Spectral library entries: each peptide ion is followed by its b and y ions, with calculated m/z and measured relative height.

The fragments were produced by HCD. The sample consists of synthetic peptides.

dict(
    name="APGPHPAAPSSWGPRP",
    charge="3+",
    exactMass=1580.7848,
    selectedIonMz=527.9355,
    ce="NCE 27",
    peaks=[(116.071, 7, "y1"), (169.097, 9, "b2"), (185.116, 1, "y3(2+)"), (213.627, 1, "y4(2+)"), (226.119, 2, "b3"), (272.172, 2, "y2"), (279.145, 4, "b6(2+)"), (306.666, 12, "y5(2+)"), (314.664, 16, "b7(2+)"), (350.182, 20, "y6(2+)"), (369.224, 26, "y3"), (398.709, 9, "b9(2+)"), (426.246, 85, "y4"), (442.225, 57, "y8(2+)"), (460.230, 11, "b5"), (477.743, 6, "y9(2+)"), (485.741, 5, "b11(2+)"), (557.283, 2, "b6"), (561.788, 6, "y11(2+)"), (578.780, 4, "b12(2+)"), (607.291, 2, "b13(2+)"), (612.325, 41, "y5"), (628.320, 17, "b7"), (630.318, 4, "y12(2+)"), (678.844, 1, "y13(2+)"), (699.357, 100, "y6"), (707.355, 16, "y14(2+)"), (733.868, 2, "b15(2+)"), (755.881, 12, "y15(2+)"), (786.389, 22, "y7"), (883.442, 22, "y8"), (954.479, 3, "y9"), (970.474, 19, "b11"), (1025.516, 1, "y10"), (1122.569, 3, "y11")]
)

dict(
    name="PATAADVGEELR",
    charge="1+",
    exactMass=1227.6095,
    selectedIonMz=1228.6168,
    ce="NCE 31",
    peaks=[(169.097, 1, "b2"), (175.119, 12, "y1"), (270.145, 2, "b3"), (288.203, 23, "y2"), (341.182, 2, "b4"), (412.219, 4, "b5"), (417.246, 11, "y3"), (527.246, 14, "b6"), (546.288, 1, "y4"), (603.310, 7, "y5"), (626.314, 5, "b7"), (683.336, 2, "b8"), (702.378, 100, "y6"), (812.378, 4, "b9"), (817.405, 4, "y7"), (888.442, 2, "y8"), (941.421, 7, "b10"), (959.479, 3, "y9"), (1054.505, 4, "b11"), (1060.527, 2, "y10"), (1131.564, 1, "y11")]
)

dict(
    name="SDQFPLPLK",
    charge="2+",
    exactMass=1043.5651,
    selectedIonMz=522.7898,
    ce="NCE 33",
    peaks=[(147.113, 16, "y1"), (203.066, 24, "b2"), (260.197, 7, "y2"), (284.197, 6, "y5(2+)"), (331.125, 27, "b3"), (357.250, 100, "y3"), (357.731, 1, "y6(2+)"), (470.334, 9, "y4"), (478.193, 6, "b4"), (567.386, 65, "y5"), (575.246, 1, "b5"), (688.330, 1, "b6"), (714.455, 30, "y6"), (842.513, 5, "y7"), (957.540, 2, "y8")]
)

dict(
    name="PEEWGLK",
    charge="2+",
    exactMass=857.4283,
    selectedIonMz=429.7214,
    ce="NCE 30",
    peaks=[(147.113, 35, "y1"), (227.103, 28, "b2"), (260.197, 9, "y2"), (317.218, 23, "y3"), (356.145, 23, "b3"), (503.298, 33, "y4"), (542.225, 3, "b4"), (599.246, 16, "b5"), (632.340, 48, "y5"), (712.330, 3, "b6"), (761.383, 100, "y6")]
)

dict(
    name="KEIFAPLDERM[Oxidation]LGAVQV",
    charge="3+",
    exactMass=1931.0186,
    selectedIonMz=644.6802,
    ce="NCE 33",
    peaks=[(118.086, 38, "y1"), (246.145, 37, "y2"), (258.145, 10, "b2"), (295.171, 1, "b5(2+)"), (343.697, 6, "b6(2+)"), (345.213, 4, "y3"), (371.229, 19, "b3"), (400.239, 1, "b7(2+)"), (518.297, 13, "b4"), (589.334, 48, "b5"), (600.325, 3, "b10(2+)"), (673.842, 13, "b11(2+)"), (686.387, 3, "b6"), (730.384, 7, "b12(2+)"), (758.895, 36, "b13(2+)"), (781.406, 8, "y14(2+)"), (794.414, 100, "b14(2+)"), (799.471, 2, "b7"), (843.948, 33, "b15(2+)"), (907.977, 9, "b16(2+)"), (914.498, 6, "b8"), (1043.541, 1, "b9")]
)

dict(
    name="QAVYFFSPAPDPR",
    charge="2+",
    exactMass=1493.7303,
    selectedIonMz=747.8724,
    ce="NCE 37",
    peaks=[(175.119, 9, "y1"), (200.103, 10, "b2"), (272.172, 100, "y2"), (299.171, 12, "b3"), (326.674, 1, "y6(2+)"), (387.199, 1, "y3"), (462.235, 1, "b4"), (484.251, 1, "y4"), (517.259, 1, "y9(2+)"), (555.289, 1, "y5"), (609.303, 1, "b5"), (652.341, 4, "y6"), (739.373, 4, "y7"), (756.372, 1, "b6"), (886.442, 4, "y8"), (1033.510, 2, "y9"), (1196.573, 3, "y10"), (1295.642, 1, "y11"), (1366.679, 1, "y12")]
)

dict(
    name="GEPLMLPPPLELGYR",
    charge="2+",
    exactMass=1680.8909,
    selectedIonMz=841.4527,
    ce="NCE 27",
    peaks=[(187.071, 1, "b2"), (284.124, 3, "b3"), (397.208, 3, "b4"), (424.237, 1, "y7(2+)"), (472.764, 2, "y8(2+)"), (508.288, 1, "y4"), (521.290, 10, "y9(2+)"), (528.249, 12, "b5"), (577.832, 1, "y10(2+)"), (641.333, 21, "b6"), (738.385, 1, "b7"), (748.421, 3, "y13(2+)"), (847.467, 1, "y7"), (944.520, 5, "y8"), (1041.573, 100, "y9"), (1154.657, 15, "y10"), (1285.697, 6, "y11"), (1398.781, 1, "y12"), (1495.834, 1, "y13")]
)

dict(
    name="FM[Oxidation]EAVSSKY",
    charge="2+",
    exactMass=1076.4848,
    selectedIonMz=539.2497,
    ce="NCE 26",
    peaks=[(182.081, 18, "y1"), (295.111, 38, "b2"), (310.176, 14, "y2"), (397.208, 11, "y3"), (424.154, 20, "b3"), (448.713, 7, "b8(2+)"), (465.715, 16, "y8(2+)"), (484.240, 37, "y4"), (495.191, 22, "b4"), (583.309, 26, "y5"), (594.259, 16, "b5"), (654.346, 28, "y6"), (681.291, 5, "b6"), (768.323, 4, "b7"), (783.388, 100, "y7"), (896.418, 5, "b8"), (930.424, 17, "y8")]
)

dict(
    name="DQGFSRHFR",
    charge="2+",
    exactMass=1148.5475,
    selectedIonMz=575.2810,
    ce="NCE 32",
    peaks=[(175.119, 29, "y1"), (244.093, 10, "b2"), (301.114, 5, "b3"), (322.187, 4, "y2"), (459.246, 11, "y3"), (488.225, 4, "b8(2+)"), (517.768, 100, "y8(2+)"), (691.316, 5, "b6"), (828.375, 6, "b7"), (975.443, 10, "b8")]
)

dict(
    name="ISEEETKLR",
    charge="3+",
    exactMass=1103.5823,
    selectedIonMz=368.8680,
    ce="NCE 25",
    peaks=[(175.119, 4, "y1"), (201.123, 2, "b2"), (208.653, 1, "y3(2+)"), (259.176, 3, "y4(2+)"), (288.203, 5, "y2"), (323.698, 1, "y5(2+)"), (388.219, 11, "y6(2+)"), (416.298, 4, "y3"), (452.740, 10, "y7(2+)"), (496.256, 100, "y8(2+)"), (517.346, 10, "y4"), (646.388, 10, "y5"), (775.431, 20, "y6"), (817.394, 1, "b7"), (904.473, 1, "y7")]
)